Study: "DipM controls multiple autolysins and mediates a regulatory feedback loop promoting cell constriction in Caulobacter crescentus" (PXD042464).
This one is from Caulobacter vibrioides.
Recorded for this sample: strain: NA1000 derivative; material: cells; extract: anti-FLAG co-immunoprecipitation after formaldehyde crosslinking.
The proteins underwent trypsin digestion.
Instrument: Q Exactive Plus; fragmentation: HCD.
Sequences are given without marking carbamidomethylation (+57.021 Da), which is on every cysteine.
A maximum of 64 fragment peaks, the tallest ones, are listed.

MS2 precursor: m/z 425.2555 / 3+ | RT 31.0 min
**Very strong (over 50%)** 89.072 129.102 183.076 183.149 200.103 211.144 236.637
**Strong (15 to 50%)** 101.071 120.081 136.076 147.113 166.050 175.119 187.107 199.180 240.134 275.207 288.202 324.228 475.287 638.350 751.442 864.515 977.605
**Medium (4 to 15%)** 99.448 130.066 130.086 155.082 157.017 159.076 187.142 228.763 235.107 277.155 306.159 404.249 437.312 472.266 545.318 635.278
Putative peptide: AQPLLIYAEKK (0.99)
Formula: C60H100N14O16 | Theoretical neutral mass: 1272.7442 Da | Bonds covered: 9 of 10 | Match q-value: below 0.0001 | From protein: ATP-dependent Clp protease ATP-binding subunit ClpX (clpX, B8GX14) | Residues: 404-414 | Taxon: Caulobacter vibrioides | Residues the ladder does not order: A1-Q2
Peak labels: 129.102: y1-18, 183.076: b2-17, 200.103: b2, 864.515: y7, 324.228: internal-PLL, 136.076: Imm-Y, 638.350: y5, 751.442: y6, 275.207: y2, 147.113: y1, 101.071: Imm-Q, 977.605: y8, 475.287: y4, 404.249: y3, 130.086: y1-17, 437.312: internal-PLLI